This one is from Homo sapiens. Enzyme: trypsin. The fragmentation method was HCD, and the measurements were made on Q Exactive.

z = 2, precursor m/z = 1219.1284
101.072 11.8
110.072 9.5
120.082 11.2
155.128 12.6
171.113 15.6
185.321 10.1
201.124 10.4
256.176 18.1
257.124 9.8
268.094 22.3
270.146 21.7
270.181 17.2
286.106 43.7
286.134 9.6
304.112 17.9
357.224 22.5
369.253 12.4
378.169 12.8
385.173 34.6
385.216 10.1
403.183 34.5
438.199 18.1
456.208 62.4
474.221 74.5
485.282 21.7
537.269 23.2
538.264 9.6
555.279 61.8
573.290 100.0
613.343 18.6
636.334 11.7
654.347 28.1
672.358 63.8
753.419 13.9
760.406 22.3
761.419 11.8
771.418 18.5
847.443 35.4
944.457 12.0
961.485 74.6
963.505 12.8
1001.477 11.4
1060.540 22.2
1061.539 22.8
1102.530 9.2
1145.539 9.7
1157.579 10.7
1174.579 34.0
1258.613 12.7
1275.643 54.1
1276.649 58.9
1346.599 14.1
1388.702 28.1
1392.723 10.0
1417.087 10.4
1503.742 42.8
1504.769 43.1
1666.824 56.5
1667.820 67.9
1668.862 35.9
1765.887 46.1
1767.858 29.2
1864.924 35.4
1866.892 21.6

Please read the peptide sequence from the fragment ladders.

Neutral mass 2436.242 Da (precursor m/z 1219.1284, 2+).

From a start of water plus a proton (19.018), the y ions read from the C-terminal end:
y1 155.128: +136.110 = K(+8.01)
y2 256.176: +101.048 = T
y3 357.224: +101.048 = T
y4 485.282: +128.058 = Q
y5 613.343: +128.061 = Q
y6 760.406: +147.063 = F
y7 847.443: +87.037 = S
y8 961.485: +114.042 = N
y9 1060.540: +99.055 = V
y10 1174.579: +114.039 = N
y11 1275.643: +101.064 = T
y13 1503.742: +228.099 = a gap that fits D + L/I, or E + V, or M + P, or N + N (order open)
y14 1666.824: +163.082 = Y
y15 1765.887: +99.063 = V
From the last y ion to the intact peptide (MH+): 671.36 = a gap, not read here

The b ladder begins at 1.007 (a proton) and is read from the N-terminus:
b(n) 304.112: +303.105 = a gap, not read here
b(n) 403.183: +99.071 = V
b(n) 474.221: +71.038 = A
b(n) 573.290: +99.069 = V
b(n) 672.358: +99.068 = V
b(n) 771.418: +99.060 = V

Partial sequence: [303.105]VAVVVY[228.099]TNVNSFQQTTK(+8.01).

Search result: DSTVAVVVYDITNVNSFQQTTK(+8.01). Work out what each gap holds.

The gap of 303.105 is DST, calculated 303.107.
The gap of 228.099 is DI, calculated 228.111.
The whole peptide comes to 2436.226 Da, against 2436.242 measured.

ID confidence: very strong
Explained peaks:
| m/z | ion |
|---|---|
| 155.128 | y1+ |
| 256.176 | y2+ |
| 357.224 | y3+ |
| 485.282 | y4+ |
| 613.343 | y5+ |
| 760.406 | y6+ |
| 847.443 | y7+ |
| 961.485 | y8+ |
| 1060.540 | y9+ |
| 1174.579 | y10+ |
| 1275.643 | y11+ |
| 1503.742 | y13+ |
| 1666.824 | y14+ |
| 1765.887 | y15+ |
| 1864.924 | y16+ |
| 304.112 | b3+ |
| 403.183 | b4+ |
| 474.221 | b5+ |
| 573.290 | b6+ |
| 672.358 | b7+ |
| 771.418 | b8+ |
| 944.457 | y8-NH3+ |
| 1157.579 | y10-NH3+ |
| 1258.613 | y11-NH3+ |
| 286.106 | b3-H2O+ |
| 385.173 | b4-H2O+ |
| 456.208 | b5-H2O+ |
| 555.279 | b6-H2O+ |
| 654.347 | b7-H2O+ |
| 753.419 | b8-H2O+ |
| 171.113 | int. VA |
| 201.124 | int. TV |
| 257.124 | int. QQ |
| 270.181 | int. VAV |
| 369.253 | int. VAVV |
| 378.169 | int. VYD |
| 101.072 | Imm-Q |
| 120.082 | Imm-F |
| 1061.539 | y9+ isotope |
| 1276.649 | y11+ isotope |
| 1667.820 | y14+ isotope |